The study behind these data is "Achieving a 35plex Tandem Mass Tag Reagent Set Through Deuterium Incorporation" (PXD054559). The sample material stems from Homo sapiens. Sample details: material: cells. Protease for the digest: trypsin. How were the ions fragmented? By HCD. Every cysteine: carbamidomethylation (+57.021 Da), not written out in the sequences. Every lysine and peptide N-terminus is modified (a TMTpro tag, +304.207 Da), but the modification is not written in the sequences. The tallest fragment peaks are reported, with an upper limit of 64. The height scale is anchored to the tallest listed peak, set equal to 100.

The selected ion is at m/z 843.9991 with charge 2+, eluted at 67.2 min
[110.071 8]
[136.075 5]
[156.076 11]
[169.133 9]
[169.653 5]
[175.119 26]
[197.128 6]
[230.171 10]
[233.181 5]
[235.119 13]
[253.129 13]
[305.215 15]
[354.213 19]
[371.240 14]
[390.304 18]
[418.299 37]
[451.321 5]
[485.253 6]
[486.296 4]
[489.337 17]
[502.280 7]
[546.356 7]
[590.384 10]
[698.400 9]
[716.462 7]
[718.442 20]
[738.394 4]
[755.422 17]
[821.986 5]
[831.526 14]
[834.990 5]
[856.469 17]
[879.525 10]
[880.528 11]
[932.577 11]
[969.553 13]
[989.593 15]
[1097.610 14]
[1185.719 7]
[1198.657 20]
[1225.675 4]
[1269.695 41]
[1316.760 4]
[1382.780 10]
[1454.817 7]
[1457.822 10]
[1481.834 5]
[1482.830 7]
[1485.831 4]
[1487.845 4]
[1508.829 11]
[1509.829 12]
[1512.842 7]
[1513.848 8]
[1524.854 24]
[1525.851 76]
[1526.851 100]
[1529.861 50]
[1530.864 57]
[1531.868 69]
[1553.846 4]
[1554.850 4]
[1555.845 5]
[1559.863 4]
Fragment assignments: 175.119 y1, 371.240 y3, 502.280 y4, 698.400 y6, 755.422 y7, 856.469 y8, 969.553 y9, 1097.610 y10, 1198.657 y11, 1269.695 y12, 418.299 b1, 489.337 b2, 590.384 b3, 718.442 b4, 831.526 b5, 932.577 b6, 989.593 b7, 1185.719 b9, 1316.760 b10, 354.213 y3-17, 485.253 y4-17, 738.394 y7-17, 390.304 a1, 834.990 precursor-18^2+, 305.215 intact tag
Top candidate: LATQLTGPVMPVR
Estimated confidence: 99%
Modified residues: only the fixed ones
Calculated monoisotopic mass: 1685.9823 Da
Error: +0.8 ppm
Protein's organism: Homo sapiens
Neutral mass: 1685.984 Da
Order taken from the database: P8-V9, P11-V12